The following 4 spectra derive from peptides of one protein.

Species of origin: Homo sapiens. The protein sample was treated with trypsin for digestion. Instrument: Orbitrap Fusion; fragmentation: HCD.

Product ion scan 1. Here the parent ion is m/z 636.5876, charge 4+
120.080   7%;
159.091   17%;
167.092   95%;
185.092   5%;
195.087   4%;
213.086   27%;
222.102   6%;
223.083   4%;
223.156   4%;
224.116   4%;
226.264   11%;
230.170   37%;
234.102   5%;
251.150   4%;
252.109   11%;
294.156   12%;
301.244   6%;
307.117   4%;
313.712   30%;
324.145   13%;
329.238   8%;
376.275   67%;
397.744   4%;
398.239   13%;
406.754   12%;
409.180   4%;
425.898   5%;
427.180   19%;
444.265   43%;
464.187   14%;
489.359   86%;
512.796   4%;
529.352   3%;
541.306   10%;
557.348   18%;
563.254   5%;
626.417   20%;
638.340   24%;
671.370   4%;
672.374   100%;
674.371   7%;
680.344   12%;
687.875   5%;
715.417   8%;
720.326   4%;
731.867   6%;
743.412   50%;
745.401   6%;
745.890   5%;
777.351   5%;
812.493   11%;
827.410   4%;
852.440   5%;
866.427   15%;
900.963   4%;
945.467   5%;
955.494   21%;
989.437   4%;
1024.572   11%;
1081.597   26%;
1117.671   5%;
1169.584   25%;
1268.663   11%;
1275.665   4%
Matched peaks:
ion	m/z
imm(W)	159.091
internal PD-CO	185.092
internal PD	213.086
internal HL-CO	223.156
cleaved tag	230.170
internal HL	251.150
internal H[Carbamidomethyl]G	252.109
internal VH[Carbamidomethyl]	294.156
a1	301.244
y3(2+)	313.712
internal WH	324.145
b1	329.238
y1	376.275
y4-NH3(2+)	398.239
y4(2+)	406.754
internal DVH[Carbamidomethyl]	409.180
y8(3+)	425.898
internal PDVD	427.180
b2	444.265
internal H[Carbamidomethyl]GPD	464.187
y2	489.359
y6(2+)	512.796
a3	529.352
y7(2+)	541.306
b3	557.348
y3	626.417
y8(2+)	638.340
b4	672.374
y9(2+)	687.875
a5	715.417
internal PDVDVH[Carbamidomethyl]	720.326
b11(2+)	731.867
b5	743.412
y10(2+)	745.401
y4	812.493
y12(2+)	852.440
b14(2+)	866.427
y13(2+)	900.963
b7	955.494
y6	1024.572
y7	1081.597
b9	1169.584
b10	1268.663
y8	1275.665
Likeliest peptide: [TMT6plex]-VDIDAPDVDVH[Carbamidomethyl]GPDWHLK[TMT6plex]
Certainty: 0.90

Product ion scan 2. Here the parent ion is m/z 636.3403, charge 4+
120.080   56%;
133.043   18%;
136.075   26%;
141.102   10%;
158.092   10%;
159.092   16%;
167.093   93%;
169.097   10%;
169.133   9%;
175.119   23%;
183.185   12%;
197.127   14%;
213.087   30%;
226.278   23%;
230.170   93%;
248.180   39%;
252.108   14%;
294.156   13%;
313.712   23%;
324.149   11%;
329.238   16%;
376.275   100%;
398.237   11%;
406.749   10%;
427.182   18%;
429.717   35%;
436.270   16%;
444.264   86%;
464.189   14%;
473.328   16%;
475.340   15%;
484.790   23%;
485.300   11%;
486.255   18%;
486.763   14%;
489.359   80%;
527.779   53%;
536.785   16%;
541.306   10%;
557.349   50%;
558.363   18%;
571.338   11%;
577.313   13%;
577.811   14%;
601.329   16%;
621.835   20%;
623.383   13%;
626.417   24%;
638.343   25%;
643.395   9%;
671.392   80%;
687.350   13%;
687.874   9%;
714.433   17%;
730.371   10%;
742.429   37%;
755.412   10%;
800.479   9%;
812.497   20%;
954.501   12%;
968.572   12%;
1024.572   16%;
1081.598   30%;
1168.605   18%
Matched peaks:
ion	m/z
internal AP-CO	141.102
imm(W)	159.092
internal AP	169.097
internal PD	213.087
cleaved tag	230.170
internal H[Carbamidomethyl]G	252.108
internal VH[Carbamidomethyl]	294.156
y3(2+)	313.712
b1	329.238
y1	376.275
y4-NH3(2+)	398.237
y4(2+)	406.749
internal PDVD	427.182
b2	444.264
internal H[Carbamidomethyl]GPD	464.189
y2	489.359
y7(2+)	541.306
b3	557.349
y3	626.417
y8(2+)	638.343
a4	643.395
b4	671.392
y9(2+)	687.874
a5	714.433
b5	742.429
y4	812.497
b7	954.501
y6	1024.572
y7	1081.598
b9	1168.605
Likeliest peptide: [TMT6plex]-VDINAPDVDVH[Carbamidomethyl]GPDWHLK[TMT6plex]
Certainty: 0.90

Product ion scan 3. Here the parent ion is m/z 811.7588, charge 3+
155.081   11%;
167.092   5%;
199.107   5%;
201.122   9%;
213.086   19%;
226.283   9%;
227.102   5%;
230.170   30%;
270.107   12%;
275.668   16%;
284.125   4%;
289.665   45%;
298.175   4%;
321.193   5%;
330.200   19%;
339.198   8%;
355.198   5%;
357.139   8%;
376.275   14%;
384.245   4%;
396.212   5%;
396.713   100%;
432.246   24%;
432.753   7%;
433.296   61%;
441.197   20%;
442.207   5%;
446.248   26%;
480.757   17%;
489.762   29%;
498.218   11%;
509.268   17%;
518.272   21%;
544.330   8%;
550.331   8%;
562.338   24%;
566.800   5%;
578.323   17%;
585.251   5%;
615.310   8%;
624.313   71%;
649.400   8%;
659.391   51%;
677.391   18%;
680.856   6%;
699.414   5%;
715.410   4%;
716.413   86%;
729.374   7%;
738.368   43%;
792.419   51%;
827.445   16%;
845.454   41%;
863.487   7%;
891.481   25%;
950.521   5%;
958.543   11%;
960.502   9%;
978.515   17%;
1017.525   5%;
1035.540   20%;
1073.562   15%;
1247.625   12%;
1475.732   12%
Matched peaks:
ion	m/z
internal GP	155.081
internal PE-CO	199.107
internal PD	213.086
internal PE	227.102
cleaved tag	230.170
internal GPD	270.107
internal EGP	284.125
b3(2+)	289.665
y4-H2O(2+)	321.193
y4(2+)	330.200
b4(2+)	339.198
internal SGPD	357.139
y1	376.275
b2	384.245
b5(2+)	396.713
y2	433.296
internal PDID	441.197
b6(2+)	446.248
b7-H2O(2+)	480.757
b7(2+)	489.762
b8-H2O(2+)	509.268
b8(2+)	518.272
y3-H2O	544.330
a3	550.331
y3	562.338
b9(2+)	566.800
b3	578.323
b10-H2O(2+)	615.310
b10(2+)	624.313
a4	649.400
y4	659.391
b4	677.391
b11(2+)	680.856
y5	716.413
b12(2+)	738.368
b5	792.419
y6-H2O	827.445
y6	845.454
a6	863.487
b6	891.481
a7	950.521
y7	958.543
b7-H2O	960.502
b7	978.515
b8-H2O	1017.525
b8	1035.540
y8	1073.562
b10	1247.625
b12	1475.732
Likeliest peptide: [TMT6plex]-GPH[Carbamidomethyl]VDVSGPDIDIEGPEGK[TMT6plex]
Certainty: 0.90

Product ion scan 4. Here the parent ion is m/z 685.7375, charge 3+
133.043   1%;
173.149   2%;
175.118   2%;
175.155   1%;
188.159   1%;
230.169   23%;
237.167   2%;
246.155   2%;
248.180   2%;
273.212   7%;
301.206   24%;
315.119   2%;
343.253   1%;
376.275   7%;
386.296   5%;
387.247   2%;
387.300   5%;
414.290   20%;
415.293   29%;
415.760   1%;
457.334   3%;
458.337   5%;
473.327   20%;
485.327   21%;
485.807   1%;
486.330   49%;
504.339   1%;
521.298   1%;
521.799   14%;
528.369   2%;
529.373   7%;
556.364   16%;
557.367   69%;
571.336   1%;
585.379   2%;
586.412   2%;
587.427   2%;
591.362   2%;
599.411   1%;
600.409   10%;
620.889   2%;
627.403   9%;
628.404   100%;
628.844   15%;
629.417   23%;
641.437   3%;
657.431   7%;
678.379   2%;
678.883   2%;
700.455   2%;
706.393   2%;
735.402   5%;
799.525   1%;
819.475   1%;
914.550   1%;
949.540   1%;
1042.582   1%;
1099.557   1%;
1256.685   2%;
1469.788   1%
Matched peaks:
ion	m/z
cleaved tag	230.169
y2(2+)	237.167
y1	376.275
b3(2+)	387.247
b4(2+)	415.760
y2	473.327
b6(2+)	521.799
b7(2+)	571.336
y3	586.412
b1	587.427
b8(2+)	628.844
b9(2+)	678.379
b9(2+) iso1	678.883
y4	700.455
y11(2+)	706.393
b10(2+)	735.402
y5	799.525
y6	914.550
b6	1042.582
b8	1256.685
b10	1469.788
Likeliest peptide: [TMT6plex]-K[TMT6plex]GEGPDVDVNLPK[TMT6plex]
Certainty: 0.99

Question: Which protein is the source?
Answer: Neuroblast differentiation-associated protein AHNAK (AHNAK, Q09666).